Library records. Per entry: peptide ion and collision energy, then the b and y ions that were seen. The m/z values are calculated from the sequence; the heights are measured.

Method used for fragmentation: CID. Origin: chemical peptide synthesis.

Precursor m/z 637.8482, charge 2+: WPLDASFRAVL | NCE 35
231.170 2 y2
284.139 9 b2
302.207 1 y3
303.192 1 y5++
346.708 1 y6++
382.227 1 y7++
397.223 24 b3
458.309 10 y4
487.248 6 b8++
496.282 7 y9++
512.250 15 b4
522.767 15 b9++
544.809 57 y10++
572.301 100 b10++
583.287 5 b5
605.377 24 y5
670.320 1 b6
692.409 45 y6
763.446 43 y7
817.388 1 b7
878.473 61 y8
973.489 4 b8
991.557 47 y9
1044.526 4 b9
1088.610 31 y10
1143.595 5 b10

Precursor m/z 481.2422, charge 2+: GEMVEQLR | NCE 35
175.119 12 y1
187.071 19 b2
273.156 8 y4++
288.203 18 y2
318.112 28 b3
322.690 1 y5++
388.210 81 y6++
416.262 25 y3
417.180 49 b4
452.731 3 y7++
545.304 100 y4
546.223 27 b5
644.373 67 y5
674.281 11 b6
775.413 53 y6
787.365 21 b7

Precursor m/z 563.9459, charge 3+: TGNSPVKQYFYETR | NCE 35
159.076 1 b2
175.119 2 y1
203.108 1 y3++
273.119 4 b3
276.167 48 y2
284.640 11 y4++
358.174 23 y5++
360.151 17 b4
405.209 46 y3
406.717 15 b8++
439.706 12 y6++
457.204 4 b5
488.248 29 b9++
503.735 5 y7++
556.273 7 b6
568.273 20 y4
617.317 4 y9++
643.314 20 b11++
665.843 55 y10++
684.367 10 b7
707.836 14 b12++
709.359 61 y11++
715.341 100 y5
758.359 8 b13++
766.381 43 y12++
794.891 9 y13++
812.426 25 b8
878.404 19 y6
975.489 22 b9
1006.463 2 y7
1122.558 9 b10
1134.558 1 y8
1233.626 1 y9
1285.621 1 b11

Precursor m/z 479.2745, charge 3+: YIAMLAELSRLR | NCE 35
175.119 1 y1
266.172 1 y4++
277.155 6 b2
288.203 1 y2
322.714 1 y5++
348.192 1 b3
387.235 1 y6++
422.754 2 y7++
444.304 1 y3
479.296 1 y8++
531.336 1 y4
544.816 3 y9++
574.810 1 b10++
580.334 100 y10++
592.316 1 b5
631.352 1 b11++
636.876 4 y11++
644.420 1 y5
663.353 1 b6
773.463 1 y6
792.396 1 b7
844.500 1 y7
905.480 1 b8

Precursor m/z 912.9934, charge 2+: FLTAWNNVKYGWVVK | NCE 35
261.160 2 b2
345.250 10 y3
362.207 5 b3
433.245 3 b4
440.258 1 y7++
531.329 7 y4
588.350 27 y5
603.835 3 y10++
619.322 10 b10++
619.324 10 b5
647.833 1 b11++
696.875 37 y11++
732.393 36 y12++
733.367 18 b6
740.872 6 b12++
751.414 54 y6
782.917 100 y13++
790.406 9 b13++
839.459 12 y14++
839.941 12 b14++
847.410 12 b7
879.509 51 y7
946.478 23 b8
978.577 19 y8
1074.573 5 b9
1092.620 33 y9
1206.663 63 y10
1237.636 16 b10
1294.658 9 b11
1392.742 41 y11
1463.779 12 y12
1480.737 10 b12
1564.827 9 y13
1579.806 16 b13
1678.874 7 b14

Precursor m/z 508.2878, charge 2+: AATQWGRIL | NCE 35
244.129 8 b3
245.186 26 y2
372.188 9 b4
386.198 10 b7++
386.727 15 y6++
401.287 11 y3
437.251 42 y7++
442.741 100 b8++
458.309 70 y4
472.769 7 y8++
558.267 23 b5
615.289 4 b6
644.388 55 y5
771.390 40 b7
772.446 25 y6
873.494 5 y7
884.474 43 b8
944.531 1 y8

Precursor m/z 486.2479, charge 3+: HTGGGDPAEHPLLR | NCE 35
148.571 1 b3++
175.119 1 y1
177.082 1 b4++
201.147 1 y3++
239.114 3 b2
249.674 1 y4++
263.106 1 b6++
288.203 1 y2
296.135 1 b3
311.633 1 b7++
318.203 3 y5++
347.151 1 b8++
353.157 1 b4
382.724 1 y6++
401.287 1 y3
410.178 1 b5
411.672 1 b9++
418.243 1 y7++
466.769 100 y8++
480.202 5 b10++
498.340 10 y4
524.283 1 y9++
525.205 21 b6
528.728 1 b11++
552.793 1 y10++
581.304 1 y11++
585.270 1 b12++
609.815 11 y12++
622.258 1 b7
635.399 3 y5
641.812 1 b13++
660.339 7 y13++
693.295 1 b8
764.441 2 y6
822.338 2 b9
835.478 1 y7
932.531 1 y8
959.397 1 b10
1056.449 1 b11
1161.601 1 y11

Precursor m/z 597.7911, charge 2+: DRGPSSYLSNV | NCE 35
232.129 15 y2
257.124 1 b5++
272.135 5 b2
319.161 35 y3
329.157 3 b3
382.172 1 b7++
426.210 2 b4
432.245 17 y4
438.714 20 b8++
482.230 10 b9++
513.242 13 b5
539.252 42 b10++
600.274 1 b6
682.341 8 y6
763.337 34 b7
769.373 1 y7
866.425 2 y8
876.421 100 b8
923.447 10 y9
963.453 51 b9
1077.496 7 b10
1079.548 8 y10

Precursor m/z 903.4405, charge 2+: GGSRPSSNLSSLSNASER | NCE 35
304.162 5 y2
358.183 31 b4
391.194 11 y3
455.236 3 b5
462.231 15 y4
472.233 5 b10++
542.268 10 b6
572.291 4 b12++
576.274 10 y5
589.294 6 y11++
629.300 10 b7
663.306 27 y6
676.326 6 y13++
708.347 10 b15++
724.852 27 y14++
743.343 26 b8
751.863 10 b16++
776.390 30 y7
816.385 12 b17++
846.419 14 y16++
856.427 23 b9
863.422 37 y8
874.930 21 y17++
943.459 10 b10
950.454 52 y9
1030.491 15 b11
1063.538 33 y10
1143.575 30 b12
1177.581 18 y11
1230.607 13 b13
1264.613 14 y12
1344.650 17 b14
1351.645 9 y13
1415.687 17 b15
1448.698 100 y14
1502.719 6 b16
1604.799 3 y15
1631.762 61 b17
1691.831 2 y16

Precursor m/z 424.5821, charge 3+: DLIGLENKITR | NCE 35
175.119 1 y1
195.129 1 y3++
229.118 15 b2
259.176 1 y4++
276.167 1 y2
316.198 1 y5++
342.202 6 b3
380.719 2 y6++
389.251 1 y3
399.224 1 b4
437.261 2 y7++
442.248 1 b8++
465.772 56 y8++
498.790 1 b9++
512.308 1 b5
517.346 1 y4
522.314 100 y9++
549.314 1 b10++
578.856 1 y10++
631.389 1 y5
641.350 1 b6
755.393 1 b7
760.431 1 y6
883.488 1 b8
930.537 1 y8
996.572 1 b9

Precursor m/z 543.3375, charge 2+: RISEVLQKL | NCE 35
260.197 18 y2
270.192 1 b2
293.171 1 b5++
300.708 1 y5++
349.713 2 b6++
357.224 1 b3
388.255 3 y3
413.743 2 b7++
465.287 1 y8++
477.790 7 b8++
486.267 11 b4
501.340 4 y4
585.336 27 b5
600.408 5 y5
698.420 49 b6
729.451 1 y6
816.483 1 y7
826.478 100 b7
929.567 1 y8
954.573 5 b8